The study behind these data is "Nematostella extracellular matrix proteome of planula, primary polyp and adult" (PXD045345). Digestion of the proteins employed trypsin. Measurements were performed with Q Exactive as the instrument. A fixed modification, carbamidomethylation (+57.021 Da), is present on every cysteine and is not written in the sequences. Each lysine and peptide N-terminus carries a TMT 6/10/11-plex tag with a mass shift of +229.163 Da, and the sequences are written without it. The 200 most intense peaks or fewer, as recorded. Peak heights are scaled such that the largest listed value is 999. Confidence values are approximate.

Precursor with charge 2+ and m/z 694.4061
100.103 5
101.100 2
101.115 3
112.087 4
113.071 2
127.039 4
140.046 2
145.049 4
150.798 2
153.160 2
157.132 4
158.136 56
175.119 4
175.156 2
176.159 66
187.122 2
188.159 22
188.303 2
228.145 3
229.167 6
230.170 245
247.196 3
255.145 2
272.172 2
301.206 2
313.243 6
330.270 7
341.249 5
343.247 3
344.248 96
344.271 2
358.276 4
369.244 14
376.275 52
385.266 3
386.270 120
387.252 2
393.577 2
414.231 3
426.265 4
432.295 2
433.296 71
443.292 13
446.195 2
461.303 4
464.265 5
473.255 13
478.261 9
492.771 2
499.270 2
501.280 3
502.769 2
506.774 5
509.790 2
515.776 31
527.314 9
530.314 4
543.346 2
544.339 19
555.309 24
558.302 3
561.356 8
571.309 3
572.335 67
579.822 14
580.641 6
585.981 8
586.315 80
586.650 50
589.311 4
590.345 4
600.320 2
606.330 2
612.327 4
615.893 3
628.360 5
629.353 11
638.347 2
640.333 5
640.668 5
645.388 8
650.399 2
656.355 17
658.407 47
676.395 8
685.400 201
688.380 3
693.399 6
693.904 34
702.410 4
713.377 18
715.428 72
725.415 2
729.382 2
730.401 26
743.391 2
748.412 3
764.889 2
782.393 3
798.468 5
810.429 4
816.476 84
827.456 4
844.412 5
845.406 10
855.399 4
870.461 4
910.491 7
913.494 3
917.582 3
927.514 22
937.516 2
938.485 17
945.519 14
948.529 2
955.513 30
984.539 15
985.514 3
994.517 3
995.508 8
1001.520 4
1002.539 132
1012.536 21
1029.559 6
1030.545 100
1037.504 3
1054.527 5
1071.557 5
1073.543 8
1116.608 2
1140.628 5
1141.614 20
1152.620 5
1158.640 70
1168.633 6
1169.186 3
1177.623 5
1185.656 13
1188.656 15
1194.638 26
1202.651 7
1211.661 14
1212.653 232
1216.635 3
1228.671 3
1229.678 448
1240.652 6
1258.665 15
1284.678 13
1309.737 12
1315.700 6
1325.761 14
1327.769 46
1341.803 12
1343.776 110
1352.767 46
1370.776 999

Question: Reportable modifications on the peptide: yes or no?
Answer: No modification to report.

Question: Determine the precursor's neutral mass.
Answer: 1386.798 Da = 2 × (m/z − 1.00728).

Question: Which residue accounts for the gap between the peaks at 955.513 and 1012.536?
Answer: The gap amounts to 57.023; the matching residue is glycine (G) at residue mass 57.021.

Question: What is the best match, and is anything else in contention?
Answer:
1) RGETGPQGK (99%)

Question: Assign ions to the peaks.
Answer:
230.170  whole tag
685.400  precursor-H2O++
1002.539  y8
386.270  b1
816.476  y6
715.428  y5
433.296  y2
572.335  b3
376.275  y1
658.407  y4
955.513  b7
730.401  b5
555.309  b3-NH3
927.514  y7-H2O
1012.536  b8
544.339  a3
713.377  b5-NH3
938.485  b7-NH3
656.355  b4-NH3
984.539  a8
945.519  y7
443.292  b2
478.261  b7++
561.356  y3
995.508  b8-NH3
798.468  y6-H2O
506.774  b8++
426.265  b2-NH3
810.429  b6-NH3
702.410  a5
112.087  R-NH3 immonium
358.276  a1
827.456  b6
985.514  y8-NH3
414.231  b6++
994.517  b8-H2O
543.346  y3-H2O
492.771  y8-H2O++

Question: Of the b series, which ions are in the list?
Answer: b1, b2, b3, b5, b6, b7 and b8.

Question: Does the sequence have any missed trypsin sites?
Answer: 1 missed, following R1.

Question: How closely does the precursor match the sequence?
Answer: The error is -0.6 ppm, given a calculated m/z of 694.4065.

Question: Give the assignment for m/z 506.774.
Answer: Ion: b8++. m/z: 506.774. Corresponds to the first 8 residues (RGETGPQG), charge 2+.